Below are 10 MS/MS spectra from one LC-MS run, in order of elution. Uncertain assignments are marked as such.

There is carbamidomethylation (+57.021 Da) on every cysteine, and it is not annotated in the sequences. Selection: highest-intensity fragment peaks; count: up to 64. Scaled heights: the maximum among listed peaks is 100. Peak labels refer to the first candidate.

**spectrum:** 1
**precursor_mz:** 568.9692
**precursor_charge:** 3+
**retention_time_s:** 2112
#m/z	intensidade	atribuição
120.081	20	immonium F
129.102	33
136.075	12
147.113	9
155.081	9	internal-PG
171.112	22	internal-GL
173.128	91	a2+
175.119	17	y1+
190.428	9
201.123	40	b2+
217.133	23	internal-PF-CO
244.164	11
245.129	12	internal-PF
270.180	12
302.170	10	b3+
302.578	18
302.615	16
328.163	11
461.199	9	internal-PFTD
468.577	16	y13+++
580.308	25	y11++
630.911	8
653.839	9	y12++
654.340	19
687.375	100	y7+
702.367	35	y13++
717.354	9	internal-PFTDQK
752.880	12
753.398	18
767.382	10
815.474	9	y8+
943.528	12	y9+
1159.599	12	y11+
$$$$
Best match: SITPFTDQKPGTSGLR
ID confidence: near certain
Competing matches: n/a
Modified residues: none
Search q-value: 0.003
Cleavage: one end was not made by the enzyme

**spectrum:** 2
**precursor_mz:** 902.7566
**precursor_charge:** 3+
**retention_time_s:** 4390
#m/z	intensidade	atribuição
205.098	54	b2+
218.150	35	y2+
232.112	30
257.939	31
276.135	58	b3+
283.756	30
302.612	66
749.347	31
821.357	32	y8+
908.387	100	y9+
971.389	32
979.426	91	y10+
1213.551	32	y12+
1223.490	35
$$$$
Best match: GFAAEIDRLQNFESFASNDDSTAAK at M+2
ID confidence: very likely
Competing matches: n/a
Modified residues: none
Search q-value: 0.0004

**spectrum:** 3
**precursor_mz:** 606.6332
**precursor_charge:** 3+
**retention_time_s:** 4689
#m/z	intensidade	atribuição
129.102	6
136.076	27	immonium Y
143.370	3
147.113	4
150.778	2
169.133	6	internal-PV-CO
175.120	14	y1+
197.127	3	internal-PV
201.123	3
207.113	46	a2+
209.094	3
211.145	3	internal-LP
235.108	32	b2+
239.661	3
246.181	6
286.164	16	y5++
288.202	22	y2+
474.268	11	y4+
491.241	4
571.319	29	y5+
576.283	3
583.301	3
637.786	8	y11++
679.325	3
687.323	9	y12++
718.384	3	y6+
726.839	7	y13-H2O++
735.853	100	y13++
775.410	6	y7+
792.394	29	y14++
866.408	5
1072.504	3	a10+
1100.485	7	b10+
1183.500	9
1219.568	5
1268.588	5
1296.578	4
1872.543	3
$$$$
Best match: AYLPVNESFGFPGELR with a sodium ion in place of a proton (+21.982 Da); the site is not settled
ID confidence: very likely
Competing matches: n/a

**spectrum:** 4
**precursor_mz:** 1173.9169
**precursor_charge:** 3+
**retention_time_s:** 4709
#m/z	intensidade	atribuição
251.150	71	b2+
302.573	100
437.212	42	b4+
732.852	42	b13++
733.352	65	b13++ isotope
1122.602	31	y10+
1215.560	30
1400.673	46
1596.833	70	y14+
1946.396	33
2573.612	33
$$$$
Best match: LHGEPLFSSHMIDLSEEPVDYNIQTTAAYLK at M+1
ID confidence: toss-up
Competing matches: n/a

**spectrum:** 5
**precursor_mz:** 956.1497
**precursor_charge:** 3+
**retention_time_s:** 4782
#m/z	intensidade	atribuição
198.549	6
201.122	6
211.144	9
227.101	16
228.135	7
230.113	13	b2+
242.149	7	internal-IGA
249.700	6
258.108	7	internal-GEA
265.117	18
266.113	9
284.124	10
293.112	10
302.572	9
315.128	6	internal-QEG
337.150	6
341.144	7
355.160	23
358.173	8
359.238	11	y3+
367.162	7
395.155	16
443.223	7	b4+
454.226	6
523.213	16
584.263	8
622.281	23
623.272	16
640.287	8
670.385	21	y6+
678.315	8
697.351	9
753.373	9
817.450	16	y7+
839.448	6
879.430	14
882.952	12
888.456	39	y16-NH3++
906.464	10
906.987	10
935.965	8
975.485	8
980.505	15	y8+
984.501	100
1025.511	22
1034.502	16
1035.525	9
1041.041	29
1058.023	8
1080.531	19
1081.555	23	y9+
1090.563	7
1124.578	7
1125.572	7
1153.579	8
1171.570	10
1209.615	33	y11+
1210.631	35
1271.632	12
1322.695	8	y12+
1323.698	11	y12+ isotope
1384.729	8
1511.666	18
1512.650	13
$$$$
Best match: QTNVQEGEAGGITQQIGATYFPVDALR at M+3
ID confidence: very likely
Competing matches: n/a
Modified residues: none
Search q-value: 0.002

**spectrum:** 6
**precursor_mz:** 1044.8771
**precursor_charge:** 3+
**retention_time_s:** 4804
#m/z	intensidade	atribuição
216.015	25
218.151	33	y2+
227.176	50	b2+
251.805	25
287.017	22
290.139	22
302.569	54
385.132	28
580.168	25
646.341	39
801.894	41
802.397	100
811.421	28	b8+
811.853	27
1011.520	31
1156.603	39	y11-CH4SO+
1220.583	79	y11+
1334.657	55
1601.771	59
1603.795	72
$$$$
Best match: ILISPDGDITVTNDGATILGQM[Oxidation]EITNNVAK at M+3
ID confidence: toss-up
Competing matches: n/a

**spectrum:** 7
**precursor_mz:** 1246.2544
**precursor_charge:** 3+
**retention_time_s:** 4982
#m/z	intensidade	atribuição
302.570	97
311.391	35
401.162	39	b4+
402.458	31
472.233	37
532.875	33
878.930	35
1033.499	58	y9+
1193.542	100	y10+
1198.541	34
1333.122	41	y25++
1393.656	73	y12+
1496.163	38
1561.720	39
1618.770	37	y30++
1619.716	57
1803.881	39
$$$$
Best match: LGDDVDLETIAAETHGYVGSDLASLCSEAAMQQIR at M+1
ID confidence: toss-up
Competing matches: n/a

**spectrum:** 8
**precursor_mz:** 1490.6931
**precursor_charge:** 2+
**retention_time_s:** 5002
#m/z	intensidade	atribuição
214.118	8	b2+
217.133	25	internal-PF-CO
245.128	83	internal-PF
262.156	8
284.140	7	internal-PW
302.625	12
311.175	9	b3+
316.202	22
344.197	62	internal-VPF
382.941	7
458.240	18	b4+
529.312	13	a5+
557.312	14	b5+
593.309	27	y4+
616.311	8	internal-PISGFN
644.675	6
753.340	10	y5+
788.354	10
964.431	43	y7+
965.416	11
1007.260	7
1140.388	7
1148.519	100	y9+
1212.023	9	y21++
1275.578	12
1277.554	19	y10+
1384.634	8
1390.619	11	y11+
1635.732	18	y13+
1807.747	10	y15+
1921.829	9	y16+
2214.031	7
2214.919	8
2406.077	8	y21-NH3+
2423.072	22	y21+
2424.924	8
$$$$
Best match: NVPFVPISGFNGDNMLEPSPNCPWYK at M+1
ID confidence: near certain
Competing matches: n/a
Modified residues: only the fixed ones
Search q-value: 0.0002

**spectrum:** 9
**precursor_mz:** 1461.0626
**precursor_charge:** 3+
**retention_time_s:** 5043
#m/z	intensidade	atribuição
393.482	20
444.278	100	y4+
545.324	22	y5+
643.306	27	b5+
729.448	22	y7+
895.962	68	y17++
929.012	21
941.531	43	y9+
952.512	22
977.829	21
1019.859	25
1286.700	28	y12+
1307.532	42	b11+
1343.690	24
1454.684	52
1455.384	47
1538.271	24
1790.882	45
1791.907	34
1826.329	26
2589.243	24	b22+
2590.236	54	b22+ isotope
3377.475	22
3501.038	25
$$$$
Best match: ELREDEGAEYDQLIEINLSELEPHVNGPFTPDLATPISK at M+2
ID confidence: toss-up
Competing matches: ELREDEGAEYDQLIEINLSELEPHVN[Deamidated]GPFTPDLATPISK at M+1 - long shot

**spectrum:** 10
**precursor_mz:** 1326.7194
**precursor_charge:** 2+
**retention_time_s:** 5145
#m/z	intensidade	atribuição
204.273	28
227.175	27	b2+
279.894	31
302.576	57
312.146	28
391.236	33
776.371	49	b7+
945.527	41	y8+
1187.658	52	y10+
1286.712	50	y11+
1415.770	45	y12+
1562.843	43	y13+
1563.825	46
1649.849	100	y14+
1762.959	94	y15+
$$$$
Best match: LIYVDDGILSFEVLEVVDDKTIR at M+1
ID confidence: very likely
Competing matches: n/a
Modified residues: none
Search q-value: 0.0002

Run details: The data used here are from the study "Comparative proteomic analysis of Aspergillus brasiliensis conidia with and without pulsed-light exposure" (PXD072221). The analysed material came from Aspergillus brasiliensis CBS 101740. The sample: strain: CBS 101740; material: conidia; treatment: untreated control; dose: 0 J/cm2. The peptides come from proteins digested with trypsin. The mass spectrometer used for acquisition was Q Exactive HF.